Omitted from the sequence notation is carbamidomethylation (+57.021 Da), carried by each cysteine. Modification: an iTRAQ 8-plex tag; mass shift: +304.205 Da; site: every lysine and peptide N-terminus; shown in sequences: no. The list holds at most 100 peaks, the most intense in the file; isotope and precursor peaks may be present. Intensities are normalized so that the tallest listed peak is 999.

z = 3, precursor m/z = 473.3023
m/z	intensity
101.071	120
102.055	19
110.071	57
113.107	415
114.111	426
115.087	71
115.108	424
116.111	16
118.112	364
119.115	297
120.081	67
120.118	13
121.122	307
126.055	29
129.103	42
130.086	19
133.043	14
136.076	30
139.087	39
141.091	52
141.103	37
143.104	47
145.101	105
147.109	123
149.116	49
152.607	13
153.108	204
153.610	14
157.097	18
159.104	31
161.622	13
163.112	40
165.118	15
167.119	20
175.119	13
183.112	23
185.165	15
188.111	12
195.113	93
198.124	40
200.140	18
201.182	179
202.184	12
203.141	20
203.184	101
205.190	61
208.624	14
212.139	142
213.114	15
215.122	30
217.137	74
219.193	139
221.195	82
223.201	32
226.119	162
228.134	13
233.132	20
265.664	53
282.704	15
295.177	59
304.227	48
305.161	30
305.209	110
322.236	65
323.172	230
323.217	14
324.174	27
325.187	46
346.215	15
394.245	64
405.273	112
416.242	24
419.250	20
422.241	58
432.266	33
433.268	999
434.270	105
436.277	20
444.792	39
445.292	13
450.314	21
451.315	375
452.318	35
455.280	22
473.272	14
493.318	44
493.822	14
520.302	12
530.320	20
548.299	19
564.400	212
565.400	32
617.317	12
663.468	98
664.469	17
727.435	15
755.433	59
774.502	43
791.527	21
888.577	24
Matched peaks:
451.315  y1 +K
564.400  y2 +L
282.704  y2^2
663.468  y3 +V
791.527  y4 +Q
888.577  y5 +P
444.792  y5^2
493.318  y6^2 +P
433.268  b1 +Q
530.320  b2 +P
755.433  b4 +PQ
774.502  y4-NH3
436.277  y5-NH3^2
405.273  a1
727.435  a4
323.172  int PPQ
325.187  int PQV
101.071  Imm-Q
305.209  intact tag
113.107  reporter ion
114.111  reporter ion
115.108  reporter ion
116.111  reporter ion
118.112  reporter ion
119.115  reporter ion
120.118  reporter ion
121.122  reporter ion
324.174  int PPQ isotope
434.270  b1 isotope
445.292  y5^2 isotope
452.318  y1 isotope
493.822  y6^2 isotope
565.400  y2 isotope
664.469  y3 isotope
Best match: QPPQVLK
Probability correct: 0.99
Modified residues: only the fixed ones
Formula: C51[13C]14H112N16[15N]2O16
Explained intensity: 62%
Observed mass: 1416.885 Da

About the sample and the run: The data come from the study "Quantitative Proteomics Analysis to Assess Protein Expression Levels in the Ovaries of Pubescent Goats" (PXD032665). The sample originates from Capra hircus. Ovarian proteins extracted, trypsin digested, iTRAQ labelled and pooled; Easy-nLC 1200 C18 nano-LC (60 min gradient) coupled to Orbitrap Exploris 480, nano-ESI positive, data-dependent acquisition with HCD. Sample details: strain: Anhui white goat; material: ovary; itraq mix: prepubertal and pubertal ovaries. The proteins underwent trypsin digestion.